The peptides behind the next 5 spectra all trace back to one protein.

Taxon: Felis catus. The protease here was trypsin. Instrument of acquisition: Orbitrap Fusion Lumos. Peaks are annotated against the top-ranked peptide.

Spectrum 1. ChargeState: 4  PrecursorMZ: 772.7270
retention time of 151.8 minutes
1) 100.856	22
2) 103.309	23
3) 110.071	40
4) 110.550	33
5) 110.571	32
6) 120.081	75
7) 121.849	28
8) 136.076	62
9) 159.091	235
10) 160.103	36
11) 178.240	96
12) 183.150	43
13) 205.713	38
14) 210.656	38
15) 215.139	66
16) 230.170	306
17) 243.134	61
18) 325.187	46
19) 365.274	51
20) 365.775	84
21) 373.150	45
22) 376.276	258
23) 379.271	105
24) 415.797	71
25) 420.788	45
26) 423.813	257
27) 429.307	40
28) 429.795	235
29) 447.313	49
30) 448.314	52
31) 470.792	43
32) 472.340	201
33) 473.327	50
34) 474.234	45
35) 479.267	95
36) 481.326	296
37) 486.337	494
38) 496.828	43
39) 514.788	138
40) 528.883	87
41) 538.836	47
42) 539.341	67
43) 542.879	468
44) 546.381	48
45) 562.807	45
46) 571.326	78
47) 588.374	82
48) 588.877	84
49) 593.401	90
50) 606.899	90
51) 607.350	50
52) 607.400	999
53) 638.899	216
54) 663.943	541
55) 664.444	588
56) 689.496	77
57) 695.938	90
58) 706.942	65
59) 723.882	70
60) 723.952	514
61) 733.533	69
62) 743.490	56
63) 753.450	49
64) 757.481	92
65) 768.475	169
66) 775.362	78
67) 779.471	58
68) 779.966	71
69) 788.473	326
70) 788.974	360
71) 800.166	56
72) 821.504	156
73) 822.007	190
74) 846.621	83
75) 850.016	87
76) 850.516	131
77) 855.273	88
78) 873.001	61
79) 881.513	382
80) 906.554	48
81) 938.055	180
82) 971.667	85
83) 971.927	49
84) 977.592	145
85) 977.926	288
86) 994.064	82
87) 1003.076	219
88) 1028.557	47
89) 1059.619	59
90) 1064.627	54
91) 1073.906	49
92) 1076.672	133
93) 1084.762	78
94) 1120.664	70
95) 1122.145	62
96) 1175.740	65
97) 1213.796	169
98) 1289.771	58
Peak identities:
y(1) 376.276
y(2) 733.533
y(3) 846.621
y(3)^2 423.813
y(4)^2 481.326
y(5) 1076.672
y(5)^2 538.836
y(6) 1175.740
y(6)^2 588.374
y(7)^2 638.899
y(9)^2 723.952
y(10)^2 788.473
y(11)^2 881.513
y(12)^2 938.055
b(3)^2 379.271
b(4)^2 429.795
b(5) 971.667
b(5)^2 486.337
b(6)^2 542.879
b(7) 1213.796
b(7)^2 607.400
b(8)^2 663.943
b(10)^2 821.504
b(11)^2 850.016
b(12)^2 906.554
y(10)-H2O^2 779.471
y(10)-NH3^2 779.966
y(11)-NH3^2 873.001
y(13)-NH3^2 994.064
b(4)-H2O^2 420.788
prec-NH3^4 768.475
int. LT 215.139
int. IE 243.134
int. WEG 373.150
imm. W 159.091
intact tag 230.170
y(6)^2 13C 588.877
b(8)^2 13C 664.444
y(10)^2 13C 788.974
b(10)^2 13C 822.007
b(11)^2 13C 850.516
Top hit: (+229.16)-K(+229.16)GLTLIELWEGLTVDDIK(+229.16)K(+229.16)
Confidence: very high

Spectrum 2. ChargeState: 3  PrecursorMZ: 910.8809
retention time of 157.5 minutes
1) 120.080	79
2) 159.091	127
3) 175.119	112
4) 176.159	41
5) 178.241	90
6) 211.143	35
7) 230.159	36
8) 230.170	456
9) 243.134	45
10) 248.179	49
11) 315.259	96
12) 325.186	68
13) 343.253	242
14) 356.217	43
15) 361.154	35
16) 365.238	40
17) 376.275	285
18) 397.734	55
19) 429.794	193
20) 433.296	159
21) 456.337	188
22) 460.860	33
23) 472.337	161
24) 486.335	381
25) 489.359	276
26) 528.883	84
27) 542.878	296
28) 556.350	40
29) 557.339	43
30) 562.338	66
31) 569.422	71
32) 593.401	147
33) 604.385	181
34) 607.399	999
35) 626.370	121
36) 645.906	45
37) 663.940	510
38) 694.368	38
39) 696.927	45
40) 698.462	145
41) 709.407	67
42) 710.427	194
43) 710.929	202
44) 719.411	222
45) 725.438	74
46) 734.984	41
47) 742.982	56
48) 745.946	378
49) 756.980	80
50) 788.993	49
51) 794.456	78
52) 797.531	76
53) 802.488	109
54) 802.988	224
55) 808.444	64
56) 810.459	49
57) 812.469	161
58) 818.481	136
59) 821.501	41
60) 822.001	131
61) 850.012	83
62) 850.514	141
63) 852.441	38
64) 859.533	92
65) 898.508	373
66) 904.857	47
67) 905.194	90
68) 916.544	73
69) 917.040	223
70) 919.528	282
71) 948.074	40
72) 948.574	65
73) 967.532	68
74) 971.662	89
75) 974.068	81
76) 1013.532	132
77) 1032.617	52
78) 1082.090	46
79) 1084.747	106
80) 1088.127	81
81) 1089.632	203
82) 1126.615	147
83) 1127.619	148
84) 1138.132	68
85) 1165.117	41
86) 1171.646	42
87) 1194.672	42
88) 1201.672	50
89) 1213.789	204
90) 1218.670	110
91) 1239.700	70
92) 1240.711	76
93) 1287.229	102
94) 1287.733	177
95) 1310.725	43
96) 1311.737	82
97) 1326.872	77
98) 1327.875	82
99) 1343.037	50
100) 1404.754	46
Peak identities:
y(1) 376.275
y(2) 489.359
y(3) 604.385
y(4) 719.411
y(5) 818.481
y(6) 919.528
y(7) 1032.617
y(8) 1089.632
y(9) 1218.670
y(10) 1404.754
b(4)^2 429.794
b(5) 971.662
b(5)^2 486.335
b(6) 1084.747
b(6)^2 542.878
b(7) 1213.789
b(7)^2 607.399
b(8) 1326.872
b(8)^2 663.940
b(9)^2 756.980
b(10)^2 821.501
b(11)^2 850.012
y(2)-NH3 472.337
y(10)-NH3^2 694.368
b(13)-H2O^2 948.074
prec-NH3^3 905.194
int. IE 243.134
int. LIE 356.217
imm. W 159.091
intact tag 230.170
b(11)^2 13C 850.514
b(13)-H2O^2 13C 948.574
b(8) 13C 1327.875
Top hit: (+229.16)-K(+229.16)GLTLIELWEGLTVDDIK(+229.16)
Confidence: very high

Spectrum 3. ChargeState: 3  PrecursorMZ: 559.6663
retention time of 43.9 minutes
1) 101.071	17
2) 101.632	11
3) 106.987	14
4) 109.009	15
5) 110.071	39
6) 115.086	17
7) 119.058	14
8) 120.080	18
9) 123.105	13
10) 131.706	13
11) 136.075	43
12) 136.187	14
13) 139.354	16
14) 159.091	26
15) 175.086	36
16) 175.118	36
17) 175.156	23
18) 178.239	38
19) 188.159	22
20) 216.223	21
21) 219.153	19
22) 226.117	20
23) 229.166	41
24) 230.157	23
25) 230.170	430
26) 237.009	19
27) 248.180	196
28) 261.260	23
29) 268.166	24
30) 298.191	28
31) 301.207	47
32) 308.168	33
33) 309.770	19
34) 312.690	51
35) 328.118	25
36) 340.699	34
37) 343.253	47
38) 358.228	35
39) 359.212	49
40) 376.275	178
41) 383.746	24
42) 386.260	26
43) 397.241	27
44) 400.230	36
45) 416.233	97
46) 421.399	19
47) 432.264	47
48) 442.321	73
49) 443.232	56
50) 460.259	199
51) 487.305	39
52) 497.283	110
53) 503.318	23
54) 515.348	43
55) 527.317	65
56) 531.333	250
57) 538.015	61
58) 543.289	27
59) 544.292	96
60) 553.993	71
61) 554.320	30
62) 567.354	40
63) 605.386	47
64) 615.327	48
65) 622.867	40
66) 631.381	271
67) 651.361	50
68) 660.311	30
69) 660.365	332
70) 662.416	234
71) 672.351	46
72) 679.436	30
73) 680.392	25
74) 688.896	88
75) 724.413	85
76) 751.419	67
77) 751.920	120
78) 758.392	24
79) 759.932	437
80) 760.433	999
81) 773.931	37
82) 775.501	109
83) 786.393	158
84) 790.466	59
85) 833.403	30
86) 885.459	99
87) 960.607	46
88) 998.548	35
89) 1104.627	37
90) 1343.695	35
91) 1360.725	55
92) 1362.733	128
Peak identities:
y(1) 376.275
y(3) 679.436
y(6)^2 503.318
y(8)^2 567.354
y(9)^2 631.381
y(10)^2 688.896
b(1) 301.207
b(2) 416.233
b(3) 544.292
b(4) 615.327
b(5) 672.351
b(6) 786.393
b(7) 885.459
b(8) 998.548
b(10)^2 651.361
y(2)-NH3 515.348
y(3)-NH3 662.416
y(4)-NH3 775.501
y(9)-NH3^2 622.867
prec-NH3^3 553.993
imm. Q 101.071
imm. F 120.080
intact tag 230.170
Top hit: (+229.16)-ADQAGNVIFRK(+229.16)
Confidence: very high

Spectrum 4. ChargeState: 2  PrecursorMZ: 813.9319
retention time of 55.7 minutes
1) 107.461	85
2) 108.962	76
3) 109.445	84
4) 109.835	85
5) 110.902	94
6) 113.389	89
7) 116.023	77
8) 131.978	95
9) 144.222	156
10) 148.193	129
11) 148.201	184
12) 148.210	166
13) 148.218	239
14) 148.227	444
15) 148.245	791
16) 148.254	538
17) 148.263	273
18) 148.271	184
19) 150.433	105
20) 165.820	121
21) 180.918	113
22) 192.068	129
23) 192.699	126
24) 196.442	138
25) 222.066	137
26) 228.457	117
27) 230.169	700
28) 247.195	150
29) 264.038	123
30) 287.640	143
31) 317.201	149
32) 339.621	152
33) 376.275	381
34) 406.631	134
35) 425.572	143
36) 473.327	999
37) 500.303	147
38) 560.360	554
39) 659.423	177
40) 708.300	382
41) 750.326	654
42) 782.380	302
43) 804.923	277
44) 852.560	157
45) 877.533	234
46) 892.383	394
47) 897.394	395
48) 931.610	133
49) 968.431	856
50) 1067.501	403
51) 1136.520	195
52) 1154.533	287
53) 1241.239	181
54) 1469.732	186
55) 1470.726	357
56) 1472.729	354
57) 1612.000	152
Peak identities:
y(1) 376.275
y(2) 473.327
y(3) 560.360
y(4) 659.423
y(6) 877.533
b(1) 317.201
b(5) 750.326
b(6) 897.394
b(7) 968.431
b(8) 1067.501
b(9) 1154.533
b(9)-H2O 1136.520
prec-H2O^2 804.923
intact tag 230.169
Top hit: (+229.16)-STGC(+57.02)DFAVSPK(+229.16)
Confidence: very high

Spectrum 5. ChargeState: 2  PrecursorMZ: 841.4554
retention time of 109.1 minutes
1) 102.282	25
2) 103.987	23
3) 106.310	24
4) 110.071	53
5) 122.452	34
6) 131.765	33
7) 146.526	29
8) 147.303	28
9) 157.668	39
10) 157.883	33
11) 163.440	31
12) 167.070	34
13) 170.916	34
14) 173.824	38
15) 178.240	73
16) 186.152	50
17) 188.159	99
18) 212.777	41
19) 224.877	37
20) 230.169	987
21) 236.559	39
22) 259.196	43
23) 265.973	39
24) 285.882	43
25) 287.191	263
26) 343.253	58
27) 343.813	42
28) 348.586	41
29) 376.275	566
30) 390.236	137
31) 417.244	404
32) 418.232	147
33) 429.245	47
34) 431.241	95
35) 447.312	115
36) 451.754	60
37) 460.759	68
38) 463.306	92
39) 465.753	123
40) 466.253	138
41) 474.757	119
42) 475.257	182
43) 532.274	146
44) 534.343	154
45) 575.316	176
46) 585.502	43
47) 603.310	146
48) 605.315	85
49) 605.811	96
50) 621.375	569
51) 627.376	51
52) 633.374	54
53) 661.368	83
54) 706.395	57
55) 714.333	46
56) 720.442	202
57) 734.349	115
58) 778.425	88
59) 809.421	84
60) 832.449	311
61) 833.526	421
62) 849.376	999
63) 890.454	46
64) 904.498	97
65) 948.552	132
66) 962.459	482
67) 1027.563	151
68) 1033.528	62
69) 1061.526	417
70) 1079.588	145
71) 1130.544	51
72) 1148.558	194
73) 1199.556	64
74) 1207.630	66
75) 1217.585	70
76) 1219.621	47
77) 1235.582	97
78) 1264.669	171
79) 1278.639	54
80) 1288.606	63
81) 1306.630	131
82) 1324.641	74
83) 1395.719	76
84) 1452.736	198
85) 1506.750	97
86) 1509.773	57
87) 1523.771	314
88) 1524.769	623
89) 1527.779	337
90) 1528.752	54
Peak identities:
y(1) 376.275
y(2) 447.312
y(3) 534.343
y(4) 621.375
y(5) 720.442
y(6) 833.526
y(7) 948.552
y(8) 1079.588
y(11) 1264.669
y(12) 1395.719
b(1) 287.191
b(2) 418.232
b(3) 475.257
b(4) 532.274
b(5) 603.310
b(6) 734.349
b(7) 849.376
b(8) 962.459
b(9) 1061.526
b(10) 1148.558
b(11) 1235.582
b(12) 1306.630
b(10)-H2O 1130.544
b(11)-H2O 1217.585
b(12)-H2O 1288.606
a(1) 259.196
a(2) 390.236
a(5) 575.316
a(9) 1033.528
a(12) 1278.639
prec-H2O^2 832.449
intact tag 230.169
Top hit: (+229.16)-GMGGAMDLVSSAK(+229.16)
Confidence: very high

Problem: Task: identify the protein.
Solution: Succinyl-CoA:3-ketoacid-coenzyme A transferase (OXCT1, A0ABI7Z1F6).

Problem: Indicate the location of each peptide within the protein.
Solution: ADQAGNVIFRK (215-225), GMGGAMDLVSSAK (422-434), KGLTLIELWEGLTVDDIK (482-499), KGLTLIELWEGLTVDDIKK (482-500), STGCDFAVSPK (501-511).

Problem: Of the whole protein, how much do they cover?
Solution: Coverage = 54/562 residues = 10%.